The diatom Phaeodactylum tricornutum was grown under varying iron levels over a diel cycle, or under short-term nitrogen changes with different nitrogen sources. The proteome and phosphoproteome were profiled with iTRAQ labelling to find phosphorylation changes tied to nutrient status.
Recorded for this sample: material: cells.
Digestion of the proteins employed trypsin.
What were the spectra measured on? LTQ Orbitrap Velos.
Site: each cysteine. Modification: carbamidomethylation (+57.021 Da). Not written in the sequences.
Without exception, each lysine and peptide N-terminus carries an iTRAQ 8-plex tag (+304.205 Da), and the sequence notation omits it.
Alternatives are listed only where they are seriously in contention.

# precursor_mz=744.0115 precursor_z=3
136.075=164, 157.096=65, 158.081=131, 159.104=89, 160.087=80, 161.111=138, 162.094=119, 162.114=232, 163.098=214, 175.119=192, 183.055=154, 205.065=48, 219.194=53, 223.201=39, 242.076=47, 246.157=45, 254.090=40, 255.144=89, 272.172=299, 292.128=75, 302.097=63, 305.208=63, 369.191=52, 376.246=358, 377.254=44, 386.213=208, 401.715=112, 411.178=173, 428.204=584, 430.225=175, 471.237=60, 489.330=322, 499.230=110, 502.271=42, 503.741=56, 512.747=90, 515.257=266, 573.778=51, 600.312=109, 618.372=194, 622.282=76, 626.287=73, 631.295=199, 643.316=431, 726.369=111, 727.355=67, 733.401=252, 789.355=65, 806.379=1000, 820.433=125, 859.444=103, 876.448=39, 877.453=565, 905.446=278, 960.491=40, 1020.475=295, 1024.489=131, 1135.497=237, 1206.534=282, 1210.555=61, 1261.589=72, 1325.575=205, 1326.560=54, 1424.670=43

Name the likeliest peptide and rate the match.
AIQ(+0.98)DSGM(+15.99)ADDVYQENPR (secure, 99%)

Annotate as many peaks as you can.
{"Imm-Y": 136.08, "y1": 175.12, "GM(+15.99) internal": 205.07, "y2-NH3": 255.14, "y2": 272.17, "YQ internal": 292.13, "ADD internal": 302.10, "y3-NH3": 369.19, "b1": 376.25, "y3": 386.21, "b2": 489.33, "y4": 515.26, "b3": 618.37, "y5-NH3": 626.29, "y5": 643.32, "b4": 733.40, "y6-NH3": 789.36, "y6": 806.38, "b5": 820.43, "b6-H2O": 859.44, "b6": 877.45, "y7": 905.45, "b7-CH4SO": 960.49, "y8": 1020.48, "b7": 1024.49, "y9": 1135.50, "y10": 1206.53, "b9": 1210.56, "b10-CH4SO": 1261.59, "b10": 1325.58, "b11": 1424.67}